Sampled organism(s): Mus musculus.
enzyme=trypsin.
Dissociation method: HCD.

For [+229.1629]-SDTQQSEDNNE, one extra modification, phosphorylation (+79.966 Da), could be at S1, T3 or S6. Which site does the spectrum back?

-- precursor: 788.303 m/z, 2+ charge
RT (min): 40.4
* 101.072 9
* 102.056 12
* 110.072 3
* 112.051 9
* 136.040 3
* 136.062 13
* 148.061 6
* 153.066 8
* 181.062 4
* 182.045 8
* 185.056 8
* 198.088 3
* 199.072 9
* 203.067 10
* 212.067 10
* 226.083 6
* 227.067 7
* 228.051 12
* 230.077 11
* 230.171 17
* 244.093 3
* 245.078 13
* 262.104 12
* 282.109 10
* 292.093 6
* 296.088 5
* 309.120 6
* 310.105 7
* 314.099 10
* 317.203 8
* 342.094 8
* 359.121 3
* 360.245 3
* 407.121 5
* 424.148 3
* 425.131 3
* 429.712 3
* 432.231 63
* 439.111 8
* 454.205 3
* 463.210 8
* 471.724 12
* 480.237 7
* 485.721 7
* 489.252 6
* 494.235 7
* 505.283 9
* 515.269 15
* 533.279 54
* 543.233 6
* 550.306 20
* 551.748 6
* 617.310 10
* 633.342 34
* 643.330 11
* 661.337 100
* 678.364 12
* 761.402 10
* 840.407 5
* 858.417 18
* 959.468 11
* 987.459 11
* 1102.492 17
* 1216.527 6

Answer: S6 ([+229.1629]-SDTQQS[+79.9663]EDNNE). Compatible with b_3 at 533.279 and b_4 at 661.337: S6. Not compatible: T3. What is seen for b_2 at 432.231, b_3 at 533.279 and b_4 at 661.337 fits S6 and does not fit S1.

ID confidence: very strong
Fragment matches: 101.072 = immonium Q, 102.056 = immonium E, 148.061 = y_1, 230.077 = int. DN, 230.171 = tag ion, 244.093 = y_2-H2O, 245.078 = y_2-NH3, 262.104 = y_2, 317.203 = b_1, 359.121 = y_3-NH3, 432.231 = b_2, 505.283 = a_3, 515.269 = b_3-H2O, 533.279 = b_3, 633.342 = a_4, 643.330 = b_4-H2O, 661.337 = b_4, 858.417 = b_6-H3PO4, 987.459 = b_7-H3PO4, 1102.492 = b_8-H3PO4, 1216.527 = b_9-H3PO4